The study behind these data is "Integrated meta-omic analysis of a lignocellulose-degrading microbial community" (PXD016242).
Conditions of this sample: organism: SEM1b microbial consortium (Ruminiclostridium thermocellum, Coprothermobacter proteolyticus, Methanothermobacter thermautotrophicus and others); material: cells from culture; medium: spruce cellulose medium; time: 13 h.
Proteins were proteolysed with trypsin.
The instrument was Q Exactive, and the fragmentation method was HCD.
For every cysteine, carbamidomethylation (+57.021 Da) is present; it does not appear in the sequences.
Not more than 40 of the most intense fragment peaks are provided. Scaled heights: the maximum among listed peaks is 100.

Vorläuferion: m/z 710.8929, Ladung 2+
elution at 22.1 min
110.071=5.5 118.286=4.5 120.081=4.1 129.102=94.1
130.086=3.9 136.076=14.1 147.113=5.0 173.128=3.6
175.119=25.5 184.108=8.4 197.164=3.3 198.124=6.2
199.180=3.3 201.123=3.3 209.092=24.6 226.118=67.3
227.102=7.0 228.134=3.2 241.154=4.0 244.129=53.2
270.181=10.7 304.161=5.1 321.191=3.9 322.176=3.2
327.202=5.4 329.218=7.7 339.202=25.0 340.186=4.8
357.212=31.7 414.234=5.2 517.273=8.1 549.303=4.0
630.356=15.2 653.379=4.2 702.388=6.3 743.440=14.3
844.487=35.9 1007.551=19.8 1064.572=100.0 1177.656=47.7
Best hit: DKIGYTILNVER, 99%
Molecular formula: C63H105N17O20
Precursor error: -0.7 ppm
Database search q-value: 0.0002
Protein match: D-3-phosphoglycerate dehydrogenase (Cthe_3035, A3DJV2)
Residues: 354-365
Organism: Acetivibrio thermocellus
Peaks accounted for:
immonium Y 136.076
y1 175.119
b2-H2O 226.118
b2-NH3 227.102
int(LN) 228.134
b2 244.129
y2 304.161
int(LNV) 327.202
a3 329.218
b3-H2O 339.202
b3-NH3 340.186
b3 357.212
b4 414.234
y4 517.273
y5 630.356
y11 2+ 653.379
y6 743.440
y7 844.487
y8 1007.551
y9 1064.572
y10 1177.656